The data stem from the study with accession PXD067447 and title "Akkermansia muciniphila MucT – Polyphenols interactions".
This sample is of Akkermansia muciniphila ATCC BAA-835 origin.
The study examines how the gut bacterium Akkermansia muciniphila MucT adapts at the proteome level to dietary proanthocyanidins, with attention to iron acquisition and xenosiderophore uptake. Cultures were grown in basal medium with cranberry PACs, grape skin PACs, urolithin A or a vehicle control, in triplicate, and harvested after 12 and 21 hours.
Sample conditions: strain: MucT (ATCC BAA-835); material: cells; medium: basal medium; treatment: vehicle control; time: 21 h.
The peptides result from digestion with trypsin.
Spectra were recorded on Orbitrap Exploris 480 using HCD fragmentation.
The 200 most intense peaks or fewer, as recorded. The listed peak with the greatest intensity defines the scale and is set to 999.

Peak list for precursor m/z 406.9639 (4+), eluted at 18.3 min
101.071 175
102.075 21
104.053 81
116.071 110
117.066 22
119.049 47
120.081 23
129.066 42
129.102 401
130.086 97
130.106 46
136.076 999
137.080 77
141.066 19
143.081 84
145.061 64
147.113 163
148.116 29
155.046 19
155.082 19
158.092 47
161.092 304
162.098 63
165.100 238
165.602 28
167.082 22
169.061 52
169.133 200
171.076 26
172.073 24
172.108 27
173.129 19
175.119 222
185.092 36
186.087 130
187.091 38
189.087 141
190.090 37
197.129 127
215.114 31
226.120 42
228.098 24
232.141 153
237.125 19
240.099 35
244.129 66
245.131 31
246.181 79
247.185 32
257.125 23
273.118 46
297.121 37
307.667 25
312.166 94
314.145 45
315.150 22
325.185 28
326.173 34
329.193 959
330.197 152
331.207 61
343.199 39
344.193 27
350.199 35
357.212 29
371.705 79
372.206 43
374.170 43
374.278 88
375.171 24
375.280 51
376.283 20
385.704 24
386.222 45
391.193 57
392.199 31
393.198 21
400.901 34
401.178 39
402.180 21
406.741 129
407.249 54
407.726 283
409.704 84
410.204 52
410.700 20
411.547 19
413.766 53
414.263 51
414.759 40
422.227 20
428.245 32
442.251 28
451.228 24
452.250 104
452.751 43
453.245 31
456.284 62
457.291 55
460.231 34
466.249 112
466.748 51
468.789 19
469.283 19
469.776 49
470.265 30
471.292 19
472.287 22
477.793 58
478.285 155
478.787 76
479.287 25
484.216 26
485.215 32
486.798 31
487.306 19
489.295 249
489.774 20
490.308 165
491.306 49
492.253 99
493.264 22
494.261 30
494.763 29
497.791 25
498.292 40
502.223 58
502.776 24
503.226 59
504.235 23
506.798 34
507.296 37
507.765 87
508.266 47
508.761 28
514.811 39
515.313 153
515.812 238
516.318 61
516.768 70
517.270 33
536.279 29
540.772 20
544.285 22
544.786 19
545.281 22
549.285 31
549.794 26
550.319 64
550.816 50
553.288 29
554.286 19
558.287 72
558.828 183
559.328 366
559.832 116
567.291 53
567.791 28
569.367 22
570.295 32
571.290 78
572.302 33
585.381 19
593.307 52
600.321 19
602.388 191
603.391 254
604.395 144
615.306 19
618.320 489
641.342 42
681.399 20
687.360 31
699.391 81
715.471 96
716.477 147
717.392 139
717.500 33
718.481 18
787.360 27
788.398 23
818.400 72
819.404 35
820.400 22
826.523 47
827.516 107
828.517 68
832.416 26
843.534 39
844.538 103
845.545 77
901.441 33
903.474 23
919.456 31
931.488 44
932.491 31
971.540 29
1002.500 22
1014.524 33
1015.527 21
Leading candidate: VKDRGMMLTTYPGR
P(correct): 0.98
PTMs: none
Formula: C69H117N21O20S2
Bond coverage: 9 of 13
From protein: Uncharacterized protein (Amuc_0174, B2ULX4)
Residues: 238-251
Protein's organism: Akkermansia muciniphila
Order taken from the database: V1-D3, R4-M6
Identified fragments: 104.053 = imm. M | 136.076 = imm. Y | 137.080 = imm. Y iso1 | 158.092 = y1-NH3 | 165.100 = y3(2+) | 165.602 = y3(2+) iso1 | 175.119 = y1 | 215.114 = y2-NH3 | 232.141 = y2 | 312.166 = y3-NH3 | 325.185 = b3-H2O | 326.173 = b3-NH3 | 329.193 = y3 | 330.197 = y3 iso1 | 343.199 = b3 | 409.704 = b7(2+) | 410.204 = b7(2+) iso1 | 466.249 = b8(2+) | 466.748 = b8(2+) iso1 | 492.253 = y4 | 507.765 = b9-H2O(2+) | 508.266 = b9-H2O(2+) iso1 | 516.768 = b9(2+) | 517.270 = b9(2+) iso1 | 558.287 = b10-H2O(2+) | 567.291 = b10(2+) | 567.791 = b10(2+) iso1 | 593.307 = y5 | 687.360 = b6 | 818.400 = b7 | 819.404 = b7 iso1 | 820.400 = b7 iso2 | 931.488 = b8 | 932.491 = b8 iso1 | 1014.524 = b9-H2O | 1015.527 = b9-H2O iso1
Apparently also in the isolation window: TSGQQLLDKVK, 3+, precursor 406.24. Ions: 147.113 = y1 | 189.087 = b2 | 246.181 = y2 | 374.170 = b4 | 374.278 = y3 | 502.223 = b5 | 602.388 = y5 | 615.306 = b6 | 715.471 = y6 | 843.534 = y7